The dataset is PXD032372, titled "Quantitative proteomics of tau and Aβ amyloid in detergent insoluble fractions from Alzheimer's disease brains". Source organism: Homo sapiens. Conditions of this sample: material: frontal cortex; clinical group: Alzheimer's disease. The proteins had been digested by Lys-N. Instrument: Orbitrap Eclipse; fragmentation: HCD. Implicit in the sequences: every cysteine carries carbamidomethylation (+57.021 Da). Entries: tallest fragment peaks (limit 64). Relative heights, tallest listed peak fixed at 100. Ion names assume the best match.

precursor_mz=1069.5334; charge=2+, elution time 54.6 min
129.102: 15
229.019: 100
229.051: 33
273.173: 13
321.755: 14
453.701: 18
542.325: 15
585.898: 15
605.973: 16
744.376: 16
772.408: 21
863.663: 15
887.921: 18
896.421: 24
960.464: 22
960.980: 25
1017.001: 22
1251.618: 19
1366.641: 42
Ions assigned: 542.325: b5; 744.376: b7; 772.408: y7; 887.921: b16-NH3 2+; 896.421: b16 2+; 960.464: b9; 1017.001: b18 2+; 1251.618: b11; 1366.641: b12
Proposed peptides:
* KLQTASDESYKDPTNIQLS (probable)
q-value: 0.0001 | Protein: Isoform 2 of Spectrin alpha chain, non-erythrocytic 1 (SPTAN1, Q13813-2) | Species: Homo sapiens | Measured neutral mass: 2137.052 Da | Order not shown by the fragments: K1-A5, S6-D7, E8-S9, Y10-K11, P13-I16, Q17-L18